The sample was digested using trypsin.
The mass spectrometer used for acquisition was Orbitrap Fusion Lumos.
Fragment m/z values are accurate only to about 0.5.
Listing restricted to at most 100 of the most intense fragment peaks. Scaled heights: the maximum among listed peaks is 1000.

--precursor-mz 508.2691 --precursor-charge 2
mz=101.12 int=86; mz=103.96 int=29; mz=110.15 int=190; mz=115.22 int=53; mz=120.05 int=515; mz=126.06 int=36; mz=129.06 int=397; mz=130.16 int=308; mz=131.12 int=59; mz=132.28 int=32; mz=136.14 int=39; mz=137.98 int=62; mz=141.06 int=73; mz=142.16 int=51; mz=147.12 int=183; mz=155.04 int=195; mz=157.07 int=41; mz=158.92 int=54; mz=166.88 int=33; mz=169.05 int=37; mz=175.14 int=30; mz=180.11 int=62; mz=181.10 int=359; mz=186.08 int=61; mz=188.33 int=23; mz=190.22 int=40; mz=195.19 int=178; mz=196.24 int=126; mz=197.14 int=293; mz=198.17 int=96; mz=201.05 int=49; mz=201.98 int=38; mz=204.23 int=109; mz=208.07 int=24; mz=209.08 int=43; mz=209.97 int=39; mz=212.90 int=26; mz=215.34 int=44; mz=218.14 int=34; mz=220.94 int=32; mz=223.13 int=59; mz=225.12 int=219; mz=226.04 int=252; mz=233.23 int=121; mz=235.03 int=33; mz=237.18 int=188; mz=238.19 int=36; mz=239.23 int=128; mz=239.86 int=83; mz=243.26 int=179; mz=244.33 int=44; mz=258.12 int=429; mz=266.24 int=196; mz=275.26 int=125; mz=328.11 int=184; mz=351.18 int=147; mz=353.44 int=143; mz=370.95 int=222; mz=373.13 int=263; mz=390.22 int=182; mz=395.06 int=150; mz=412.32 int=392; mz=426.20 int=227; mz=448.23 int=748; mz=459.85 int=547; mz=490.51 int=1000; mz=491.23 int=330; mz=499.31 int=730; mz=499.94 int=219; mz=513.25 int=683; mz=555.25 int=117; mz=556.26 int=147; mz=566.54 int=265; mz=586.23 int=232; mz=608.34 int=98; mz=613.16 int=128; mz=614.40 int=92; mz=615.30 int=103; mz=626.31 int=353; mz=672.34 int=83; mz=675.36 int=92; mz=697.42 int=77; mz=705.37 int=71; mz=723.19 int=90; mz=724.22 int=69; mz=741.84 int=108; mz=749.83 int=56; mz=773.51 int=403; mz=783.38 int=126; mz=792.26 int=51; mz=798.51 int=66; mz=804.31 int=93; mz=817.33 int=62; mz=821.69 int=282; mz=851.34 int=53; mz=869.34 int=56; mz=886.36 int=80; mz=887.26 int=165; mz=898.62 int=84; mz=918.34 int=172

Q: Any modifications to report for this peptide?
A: Modifications to report: none.

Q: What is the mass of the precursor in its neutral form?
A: 1014.524 Da, which is the difference m/z − 1.00728 multiplied by 2.

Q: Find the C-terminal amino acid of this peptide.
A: K (lysine).

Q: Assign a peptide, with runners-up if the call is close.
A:
#1 QNFITHQK	almost certain

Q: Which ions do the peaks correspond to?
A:
- prec-18^2+, 499.31
- y4, 513.25
- F immonium, 120.05
- y6, 773.51
- y1-18, 129.06
- y3, 412.32
- y5, 626.31
- b3-17, 373.13
- b2-17, 226.04
- b5-18, 586.23
- b2-18, 225.12
- H immonium, 110.15
- y1, 147.12
- b3, 390.22
- b2, 243.26
- y2, 275.26
- y5-18, 608.34
- a1, 101.12
- b7-18, 851.34

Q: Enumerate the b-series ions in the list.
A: b2 and b3.

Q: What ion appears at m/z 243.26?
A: The signal at m/z 243.26 corresponds to b2, namely the first 2 residues (QN), charge 1+.

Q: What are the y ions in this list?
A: y1, y2, y3, y4, y5 and y6.

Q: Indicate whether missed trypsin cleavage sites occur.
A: Missed sites: 0.